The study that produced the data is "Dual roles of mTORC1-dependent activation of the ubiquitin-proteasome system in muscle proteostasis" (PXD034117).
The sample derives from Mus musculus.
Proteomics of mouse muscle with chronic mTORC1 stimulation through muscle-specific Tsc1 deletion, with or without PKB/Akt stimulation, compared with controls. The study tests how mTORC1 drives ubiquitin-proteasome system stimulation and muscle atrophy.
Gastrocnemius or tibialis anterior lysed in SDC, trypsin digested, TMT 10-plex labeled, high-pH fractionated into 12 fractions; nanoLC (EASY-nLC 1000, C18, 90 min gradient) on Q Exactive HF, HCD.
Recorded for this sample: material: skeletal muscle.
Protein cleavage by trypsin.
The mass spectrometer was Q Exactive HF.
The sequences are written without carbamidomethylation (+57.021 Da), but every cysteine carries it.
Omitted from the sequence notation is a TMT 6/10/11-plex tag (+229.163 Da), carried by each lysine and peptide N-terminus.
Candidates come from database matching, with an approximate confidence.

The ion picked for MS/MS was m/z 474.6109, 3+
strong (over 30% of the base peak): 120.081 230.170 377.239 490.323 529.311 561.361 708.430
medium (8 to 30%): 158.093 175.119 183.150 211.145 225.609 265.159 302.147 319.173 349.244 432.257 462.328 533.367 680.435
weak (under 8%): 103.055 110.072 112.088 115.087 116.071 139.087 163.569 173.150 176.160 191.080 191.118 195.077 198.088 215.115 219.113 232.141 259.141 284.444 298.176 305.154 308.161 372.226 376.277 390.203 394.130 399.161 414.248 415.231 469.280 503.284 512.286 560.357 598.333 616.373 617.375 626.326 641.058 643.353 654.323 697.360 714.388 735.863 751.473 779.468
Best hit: FLAFANPLSGR, probability 99%
Elemental formula: C64[13C]4H105N16[15N]O16
Theoretical neutral mass: 1420.8030 Da
Error: +5.5 ppm
Backbone bonds with an ion: 10 of 10
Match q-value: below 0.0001
Source protein: Myozenin-2 (Myoz2, Q9JJW5)
Species: Mus musculus
Measured neutral mass: 1420.811 Da
Stretches of unproven order: none
What each peak is: Imm-R-NH3 (112.09), Imm-F (120.08), y1-NH3 (158.09), y1 (175.12), internal PL-CO (183.15), internal AF-CO (191.12), internal PL (211.15), y2-NH3 (215.12), internal AF (219.11), tag ion (230.17), y2 (232.14), y5^2 (265.16), internal PLS (298.18), y3-NH3 (302.15), y3 (319.17), a1 (349.24), b1 (377.24), y4-H2O (414.25), y4-NH3 (415.23), y4 (432.26), a2 (462.33), b2 (490.32), y5-NH3 (512.29), y5 (529.31), a3 (533.37), b3 (561.36), y6-NH3 (626.33), y6 (643.35), a4 (680.44), y7-NH3 (697.36), b4 (708.43), y7 (714.39), a5 (751.47), b5 (779.47)